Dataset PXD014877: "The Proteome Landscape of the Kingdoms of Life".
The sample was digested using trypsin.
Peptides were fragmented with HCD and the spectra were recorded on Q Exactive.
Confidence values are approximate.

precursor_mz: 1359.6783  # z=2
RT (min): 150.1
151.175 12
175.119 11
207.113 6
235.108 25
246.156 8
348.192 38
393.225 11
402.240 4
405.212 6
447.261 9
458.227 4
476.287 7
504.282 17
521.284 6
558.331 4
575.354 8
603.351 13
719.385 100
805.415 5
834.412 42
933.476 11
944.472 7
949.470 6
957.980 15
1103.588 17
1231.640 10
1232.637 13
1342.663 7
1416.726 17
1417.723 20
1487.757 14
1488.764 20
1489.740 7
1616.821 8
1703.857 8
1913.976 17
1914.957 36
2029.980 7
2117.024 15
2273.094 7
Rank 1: AYLVGVSDPNSQAGQQGLVDPTQFAR
Match probability: 99%
Chemical formula: C118H184N34O40
Error: +0.4 ppm
Cleavages seen: 17 of 25
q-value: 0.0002
Protein's organism: Gallus gallus
Precursor neutral mass: 2717.342 Da
Labelled peaks:
  719.39 y(6)
  834.41 y(7)
  348.19 b(3)
  235.11 b(2)
  1488.76 y(14) M+1
  1417.72 y(13) M+1
  1103.59 y(10)
  1416.73 y(13)
  504.28 b(5)
  1487.76 y(14)
  1232.64 y(11) M+1
  603.35 b(6)
  175.12 y(1)
  933.48 y(8)
  393.23 y(3)
  1231.64 y(11)
  447.26 b(4)
  246.16 y(2)
  575.35 a(6)
  476.29 a(5)
  207.11 a(2)
  521.28 y(4)
  805.42 b(8)